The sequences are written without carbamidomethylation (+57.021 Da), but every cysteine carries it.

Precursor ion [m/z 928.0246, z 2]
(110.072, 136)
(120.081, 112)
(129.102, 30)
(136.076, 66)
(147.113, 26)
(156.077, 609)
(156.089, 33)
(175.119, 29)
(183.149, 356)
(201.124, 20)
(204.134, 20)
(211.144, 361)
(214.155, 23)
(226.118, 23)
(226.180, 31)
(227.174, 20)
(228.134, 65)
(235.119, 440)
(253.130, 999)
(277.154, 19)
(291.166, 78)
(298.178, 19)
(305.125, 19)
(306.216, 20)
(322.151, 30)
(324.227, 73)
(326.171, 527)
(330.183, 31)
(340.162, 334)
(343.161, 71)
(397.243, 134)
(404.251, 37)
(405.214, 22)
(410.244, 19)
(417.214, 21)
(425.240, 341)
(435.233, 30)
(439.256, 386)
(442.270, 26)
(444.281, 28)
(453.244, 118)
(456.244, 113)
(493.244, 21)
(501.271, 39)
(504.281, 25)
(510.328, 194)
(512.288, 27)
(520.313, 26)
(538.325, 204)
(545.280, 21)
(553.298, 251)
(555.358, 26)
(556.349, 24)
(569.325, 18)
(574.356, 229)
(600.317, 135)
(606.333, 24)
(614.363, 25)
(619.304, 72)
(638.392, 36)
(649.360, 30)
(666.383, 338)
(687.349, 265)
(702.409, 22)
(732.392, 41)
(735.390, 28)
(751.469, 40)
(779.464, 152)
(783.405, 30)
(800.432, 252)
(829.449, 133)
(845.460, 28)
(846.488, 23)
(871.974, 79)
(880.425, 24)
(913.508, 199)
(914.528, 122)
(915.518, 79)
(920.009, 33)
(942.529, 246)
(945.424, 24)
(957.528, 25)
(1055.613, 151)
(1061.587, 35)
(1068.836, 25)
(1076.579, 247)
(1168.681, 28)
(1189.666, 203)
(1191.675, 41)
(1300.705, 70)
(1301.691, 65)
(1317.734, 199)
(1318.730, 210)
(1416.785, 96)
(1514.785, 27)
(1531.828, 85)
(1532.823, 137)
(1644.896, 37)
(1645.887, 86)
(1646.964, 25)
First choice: LPIDVQLYILSFLSPH
Certainty: very strong
Chemical formula: C90H139N19O23
Theoretical neutral mass: 1854.0291 Da
Mass error: +3.0 ppm
Protein match: F-box only protein 4 (FBXO4, Q9UKT5)
Residues: 62-77
Residues the ladder does not order: L1-P2
Fragment matches: immonium H at 110.072; immonium F at 120.081; immonium Y at 136.076; y1 at 156.077; a2 at 183.149; int. LS at 201.124; b2 at 211.144; int. IL at 227.174; int. VQ at 228.134; y2-H2O at 235.119; y2 at 253.130; int. LY at 277.154; int. LSP at 298.178; b3-H2O at 306.216; y3-H2O at 322.151; b3 at 324.227; int. PID at 326.171; y3 at 340.162; int. DVQ at 343.161; int. QLY at 405.214; int. PIDV at 425.240; y4-H2O at 435.233; b4 at 439.256; y4 at 453.244; int. IDVQ at 456.244; int. VQLY at 504.281; a5 at 510.328; b5-H2O at 520.313; b5 at 538.325; int. PIDVQ at 553.298; y5 at 600.317; a6 at 638.392; b6-NH3 at 649.360; b6 at 666.383; y6 at 687.349; a7 at 751.469; b7 at 779.464; y7 at 800.432; y8 at 913.508; b8 at 942.529; b9 at 1055.613; y9 at 1076.579; y10 at 1189.666; y11-NH3 at 1300.705; y11 at 1317.734; y11 13C at 1318.730; y12 at 1416.785; y13-NH3 at 1514.785; y13 at 1531.828; y13 13C at 1532.823; y14 at 1644.896

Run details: The sample originates from Homo sapiens. The fragments were produced by HCD.